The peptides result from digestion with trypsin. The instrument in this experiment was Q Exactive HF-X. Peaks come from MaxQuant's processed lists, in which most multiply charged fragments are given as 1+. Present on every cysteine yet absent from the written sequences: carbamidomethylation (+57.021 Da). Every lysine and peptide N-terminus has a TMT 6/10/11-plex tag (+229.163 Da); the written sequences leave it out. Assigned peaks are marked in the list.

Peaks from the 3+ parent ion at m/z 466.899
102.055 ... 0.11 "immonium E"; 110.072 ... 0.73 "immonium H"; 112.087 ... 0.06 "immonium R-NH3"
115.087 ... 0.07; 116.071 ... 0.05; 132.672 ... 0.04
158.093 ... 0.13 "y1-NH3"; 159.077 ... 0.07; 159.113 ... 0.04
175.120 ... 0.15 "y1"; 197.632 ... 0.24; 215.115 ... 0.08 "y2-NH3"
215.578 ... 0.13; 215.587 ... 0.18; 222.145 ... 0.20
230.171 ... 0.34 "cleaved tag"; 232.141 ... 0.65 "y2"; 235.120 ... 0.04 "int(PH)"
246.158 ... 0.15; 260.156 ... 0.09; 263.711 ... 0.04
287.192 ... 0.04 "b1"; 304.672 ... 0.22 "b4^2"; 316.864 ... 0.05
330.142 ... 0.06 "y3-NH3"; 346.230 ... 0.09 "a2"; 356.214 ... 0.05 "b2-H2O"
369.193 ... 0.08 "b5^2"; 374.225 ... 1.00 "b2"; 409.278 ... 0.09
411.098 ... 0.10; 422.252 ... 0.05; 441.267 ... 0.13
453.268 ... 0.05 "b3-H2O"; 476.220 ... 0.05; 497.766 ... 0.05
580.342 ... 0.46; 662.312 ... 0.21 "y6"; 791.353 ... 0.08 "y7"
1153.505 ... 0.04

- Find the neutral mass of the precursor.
  Neutral mass: 1397.675 Da; formula: (m/z − 1.00728) × 3.

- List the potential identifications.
  - GSPHESVEDGR: confident, 99%

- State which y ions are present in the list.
  y1, y2, y6 and y7.

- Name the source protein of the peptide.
  NEDD4-binding protein 2 (N4BP2, Q86UW6), residues 842 to 852.

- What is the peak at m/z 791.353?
  m/z 791.353, ion y7, the last 7 residues (ESVEDGR), charge 1+.

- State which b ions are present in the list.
  b1, b2, b4 and b5.